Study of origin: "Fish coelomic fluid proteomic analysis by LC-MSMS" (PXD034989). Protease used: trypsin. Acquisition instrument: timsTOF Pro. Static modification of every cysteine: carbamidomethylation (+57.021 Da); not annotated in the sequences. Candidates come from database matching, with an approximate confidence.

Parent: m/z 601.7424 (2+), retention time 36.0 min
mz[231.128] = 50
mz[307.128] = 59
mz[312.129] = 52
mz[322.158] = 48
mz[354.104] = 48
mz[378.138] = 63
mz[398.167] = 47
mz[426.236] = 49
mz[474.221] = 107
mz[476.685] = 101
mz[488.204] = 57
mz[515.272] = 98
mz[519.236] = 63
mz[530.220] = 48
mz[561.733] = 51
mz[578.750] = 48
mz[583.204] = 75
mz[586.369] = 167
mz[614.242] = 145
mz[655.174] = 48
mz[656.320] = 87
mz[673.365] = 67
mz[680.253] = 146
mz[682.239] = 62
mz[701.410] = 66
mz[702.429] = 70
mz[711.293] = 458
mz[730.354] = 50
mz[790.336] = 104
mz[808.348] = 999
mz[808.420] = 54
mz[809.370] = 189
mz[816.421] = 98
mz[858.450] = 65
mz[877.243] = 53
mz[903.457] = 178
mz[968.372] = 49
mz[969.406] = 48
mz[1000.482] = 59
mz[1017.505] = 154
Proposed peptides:
1. FSCPPCFCK (prob. 0.99)
Molecular formula: C52H75N13O14S3
Theoretical neutral mass: 1201.4719 Da
Mass error: -1.3 ppm
Bond coverage: 4 of 8
Source protein: Cartilage intermediate layer protein 2-like (LOC116066285, A0A8C9XKH5)
Neutral mass: 1201.470 Da
Assignments:
  614.242 y4+
  711.293 y5+
  808.348 y6+
  968.372 y7+